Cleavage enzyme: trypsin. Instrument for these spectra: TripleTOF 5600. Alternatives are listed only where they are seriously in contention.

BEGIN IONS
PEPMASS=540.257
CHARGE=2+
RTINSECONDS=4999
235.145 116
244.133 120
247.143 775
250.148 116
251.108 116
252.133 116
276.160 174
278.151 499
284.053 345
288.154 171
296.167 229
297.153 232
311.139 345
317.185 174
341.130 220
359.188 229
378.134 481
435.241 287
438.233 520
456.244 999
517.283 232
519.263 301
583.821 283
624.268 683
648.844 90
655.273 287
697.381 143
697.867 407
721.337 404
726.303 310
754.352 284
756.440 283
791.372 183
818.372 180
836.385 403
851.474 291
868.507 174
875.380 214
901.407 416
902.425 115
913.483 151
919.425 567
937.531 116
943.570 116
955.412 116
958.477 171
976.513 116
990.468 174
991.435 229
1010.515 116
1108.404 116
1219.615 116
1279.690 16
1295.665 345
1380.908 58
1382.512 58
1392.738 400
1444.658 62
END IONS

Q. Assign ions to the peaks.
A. 359.188 [y4]; 456.244 [y5]; 247.143 [b2]; 624.268 [b5]; 818.372 [b7]; 919.425 [b8]; 990.468 [b9]; 244.133 [y3-H2O]; 438.233 [y5-H2O]; 901.407 [b8-H2O]

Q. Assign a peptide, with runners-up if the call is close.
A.
1) FVFDDPPTAA: 0.99